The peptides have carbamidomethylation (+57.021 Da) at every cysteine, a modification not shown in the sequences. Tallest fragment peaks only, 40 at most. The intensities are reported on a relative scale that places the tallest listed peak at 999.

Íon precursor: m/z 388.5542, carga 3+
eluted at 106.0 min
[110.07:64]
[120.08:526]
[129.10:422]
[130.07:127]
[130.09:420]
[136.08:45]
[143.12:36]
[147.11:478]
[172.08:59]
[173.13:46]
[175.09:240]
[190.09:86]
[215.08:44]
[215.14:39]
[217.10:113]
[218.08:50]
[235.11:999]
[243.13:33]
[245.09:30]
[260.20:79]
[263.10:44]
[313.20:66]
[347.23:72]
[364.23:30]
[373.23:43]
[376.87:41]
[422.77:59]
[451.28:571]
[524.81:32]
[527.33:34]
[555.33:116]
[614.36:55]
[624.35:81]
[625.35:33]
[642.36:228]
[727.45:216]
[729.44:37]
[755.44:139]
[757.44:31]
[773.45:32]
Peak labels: 120.08 -> imm(F), 129.10 -> y1-18, 130.09 -> y1-17, 147.11 -> y1, 215.14 -> int. LE-28, 235.11 -> a2, 243.13 -> int. LE, 245.09 -> b2-18, 260.20 -> y2, 263.10 -> b2, 313.20 -> int. GVR, 347.23 -> y3, 364.23 -> y6-18^2, 373.23 -> y6^2, 422.77 -> y7^2, 451.28 -> y8^2, 524.81 -> y9^2, 727.45 -> y6-18
First choice: DFGVRLESLK (very strong)
PTMs: none | Mass error: +5.3 ppm | Intensity explained: 71% | Order not fixed by the main ion series: R5-E7

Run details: Sample origin: Homo sapiens. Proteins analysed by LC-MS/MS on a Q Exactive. Protease: trypsin. Fragmentation technique: HCD.